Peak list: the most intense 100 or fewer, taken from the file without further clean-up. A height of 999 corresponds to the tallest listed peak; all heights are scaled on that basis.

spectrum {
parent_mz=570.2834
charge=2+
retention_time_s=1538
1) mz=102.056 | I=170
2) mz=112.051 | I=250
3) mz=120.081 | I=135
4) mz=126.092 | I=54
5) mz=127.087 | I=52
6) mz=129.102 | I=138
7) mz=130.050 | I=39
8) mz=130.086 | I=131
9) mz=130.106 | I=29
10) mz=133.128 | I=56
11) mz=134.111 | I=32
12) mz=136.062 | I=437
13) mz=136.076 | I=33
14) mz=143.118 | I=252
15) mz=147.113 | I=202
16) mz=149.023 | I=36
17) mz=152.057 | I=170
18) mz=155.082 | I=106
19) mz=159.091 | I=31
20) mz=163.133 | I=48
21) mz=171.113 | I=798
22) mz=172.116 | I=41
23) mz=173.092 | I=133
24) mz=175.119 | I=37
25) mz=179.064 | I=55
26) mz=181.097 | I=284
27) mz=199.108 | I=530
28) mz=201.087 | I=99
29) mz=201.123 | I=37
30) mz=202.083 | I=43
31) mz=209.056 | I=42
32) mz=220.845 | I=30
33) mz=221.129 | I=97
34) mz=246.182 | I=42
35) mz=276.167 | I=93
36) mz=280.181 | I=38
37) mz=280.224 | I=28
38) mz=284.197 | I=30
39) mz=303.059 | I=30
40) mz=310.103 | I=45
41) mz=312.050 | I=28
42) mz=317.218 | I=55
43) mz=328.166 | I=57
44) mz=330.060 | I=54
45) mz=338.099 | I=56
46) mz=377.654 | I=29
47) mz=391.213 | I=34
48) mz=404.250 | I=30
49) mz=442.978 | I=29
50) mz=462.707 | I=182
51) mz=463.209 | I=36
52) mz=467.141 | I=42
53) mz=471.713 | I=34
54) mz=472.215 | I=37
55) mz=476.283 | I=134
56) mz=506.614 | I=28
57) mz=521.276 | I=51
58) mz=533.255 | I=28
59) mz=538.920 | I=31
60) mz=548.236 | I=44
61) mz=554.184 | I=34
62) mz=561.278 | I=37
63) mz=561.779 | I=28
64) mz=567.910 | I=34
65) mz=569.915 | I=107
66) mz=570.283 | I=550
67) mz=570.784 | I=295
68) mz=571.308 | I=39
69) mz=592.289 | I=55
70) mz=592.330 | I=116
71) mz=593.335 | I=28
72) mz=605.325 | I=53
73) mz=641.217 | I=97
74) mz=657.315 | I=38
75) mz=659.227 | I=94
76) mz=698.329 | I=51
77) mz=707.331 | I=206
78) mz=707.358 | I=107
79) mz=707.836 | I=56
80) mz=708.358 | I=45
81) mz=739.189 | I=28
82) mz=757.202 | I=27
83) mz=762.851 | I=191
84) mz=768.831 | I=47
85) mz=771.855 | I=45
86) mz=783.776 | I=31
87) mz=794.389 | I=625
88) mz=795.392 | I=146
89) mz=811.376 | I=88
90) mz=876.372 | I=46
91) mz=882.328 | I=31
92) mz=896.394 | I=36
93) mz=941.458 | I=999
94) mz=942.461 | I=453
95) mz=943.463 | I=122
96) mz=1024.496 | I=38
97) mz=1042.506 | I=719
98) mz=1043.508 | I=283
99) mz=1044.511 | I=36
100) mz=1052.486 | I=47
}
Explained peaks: 941.46 (y9+), 171.11 (a2+), 1042.51 (y10+), 794.39 (y8+), 570.28 (precursor++), 199.11 (b2+), 942.46 (y9+ 13C), 570.78 (precursor++ 13C), 181.10 (b2-H2O+), 1043.51 (y10+ 13C), 147.11 (y1+), 795.39 (y8+ 13C), 129.10 (y1-H2O+), 120.08 (imm F), 130.09 (y1-NH3+), 943.46 (y9+ 13C2), 592.33 (y6+), 707.36 (y7+), 328.17 (b3-H2O+), 317.22 (y3+), 876.37 (b9-H2O+), 708.36 (y7+ 13C), 548.24 (b5+), 246.18 (y2+), 172.12 (a2+ 13C), 1024.50 (y10-H2O+), 561.28 (precursor-H2O++), 1044.51 (y10+ 13C2), 404.25 (y4+), 130.11 (y1-H2O+ 13C), 593.34 (y6+ 13C), 561.78 (precursor-H2O++ 13C)
Sequence: PTFSDSTSAVK, probability 99%
PTMs: none | Molecular formula: C49H78N12O19 | Bonds covered: 9 of 10 | Protein: Microtubule-associated protein 1B (MAP1B, P46821) | Residues: 1798-1808 | Organism: Homo sapiens | Precursor neutral mass: 1138.552 Da | Order not shown by the fragments: S6-T7

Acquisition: Sample organism: Homo sapiens. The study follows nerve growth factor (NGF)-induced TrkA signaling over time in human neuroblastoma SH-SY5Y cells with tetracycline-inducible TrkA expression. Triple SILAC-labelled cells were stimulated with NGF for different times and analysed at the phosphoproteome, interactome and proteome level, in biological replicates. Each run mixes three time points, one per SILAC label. Conditions of this sample: strain: SH-SY5Y; material: cells; genotype: tetracycline-inducible TrkA expression, induced; treatment: NGF with and without cycloheximide, unstimulated control (SILAC mix); method: Q Exactive, triple SILAC labelling; extract: phosphopeptides, SCX fractionation and TiO2 enrichment; silac time points: 0 min, 120 min, 120 min with cycloheximide; fraction: SCX S02_S12. Fragmentation mode: HCD.